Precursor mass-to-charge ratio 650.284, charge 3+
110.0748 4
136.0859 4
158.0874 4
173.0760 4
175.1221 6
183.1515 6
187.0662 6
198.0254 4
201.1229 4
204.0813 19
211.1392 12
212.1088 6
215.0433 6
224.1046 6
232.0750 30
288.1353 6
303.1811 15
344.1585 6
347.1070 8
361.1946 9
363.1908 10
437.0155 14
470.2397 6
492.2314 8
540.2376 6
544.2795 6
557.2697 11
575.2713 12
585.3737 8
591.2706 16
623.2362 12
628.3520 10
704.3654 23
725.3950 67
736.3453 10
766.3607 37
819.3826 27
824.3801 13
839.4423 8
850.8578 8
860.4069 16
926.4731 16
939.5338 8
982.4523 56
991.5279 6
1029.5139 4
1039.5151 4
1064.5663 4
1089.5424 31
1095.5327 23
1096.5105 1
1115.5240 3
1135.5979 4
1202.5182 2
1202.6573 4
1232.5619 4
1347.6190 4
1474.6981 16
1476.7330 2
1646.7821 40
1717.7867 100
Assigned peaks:
- y1-NH3, 158.09
- y1, 175.12
- a2, 204.08
- b2, 232.08
- y3-NH3, 344.16
- int(C[Carbamidomethyl]AD), 347.11
- y3, 361.19
- y5, 591.27
- b12++, 623.24
- y6, 704.37
- y14++, 766.36
- y7, 819.38
- y16-NH3++, 850.86
- y8, 982.45
- y9, 1095.53
- y10, 1232.56
- y13, 1474.70
- y15, 1646.78
- y16, 1717.79
Candidate: AC[Carbamidomethyl]ADGGANHLYDLTEGER
How sure: 99%
Competing matches: none in contention
Modified residues: carbamidomethylation on C2
Molecular formula: C79H121N25O31S
Calculated mass: 1947.8381 Da

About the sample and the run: Peptides were produced with trypsin as the protease.